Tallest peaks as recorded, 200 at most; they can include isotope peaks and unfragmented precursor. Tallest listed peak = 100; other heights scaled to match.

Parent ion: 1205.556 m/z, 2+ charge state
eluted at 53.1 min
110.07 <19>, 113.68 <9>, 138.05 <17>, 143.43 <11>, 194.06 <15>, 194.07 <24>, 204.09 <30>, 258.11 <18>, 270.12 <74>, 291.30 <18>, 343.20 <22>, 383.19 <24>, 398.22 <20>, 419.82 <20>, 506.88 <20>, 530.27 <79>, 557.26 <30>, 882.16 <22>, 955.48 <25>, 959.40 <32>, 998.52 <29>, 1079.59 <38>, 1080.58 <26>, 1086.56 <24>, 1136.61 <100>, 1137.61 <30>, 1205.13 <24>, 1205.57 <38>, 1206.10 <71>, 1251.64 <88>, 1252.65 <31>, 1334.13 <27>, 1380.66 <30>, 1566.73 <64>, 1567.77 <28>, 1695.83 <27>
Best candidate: IGEEQSAEDAEDGPPELLFIHGG, 90%
Molecular formula: C104H156N26O40
Matched intensity: 54%
Protein match: Histone-binding protein RBBP7 (RBBP7, Q16576)
Protein positions: 349-371
Species: Homo sapiens
Precursor neutral mass: 2409.097 Da
Stretches of unproven order: I1-Q5, S6-E8, P14-L18, F19-I20, H21-G23
Fragment assignments: 270.12 y3; 530.27 y5; 1079.59 y10; 1136.61 y11; 1251.64 y12; 1380.66 y13; 1566.73 y15; 557.26 b5; 959.40 b9; 258.11 internal EQ; 398.22 internal FIH; 110.07 imm H; 1137.61 y11 13C; 1252.65 y12 13C

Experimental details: This sample is of Homo sapiens origin. Fragmented by HCD.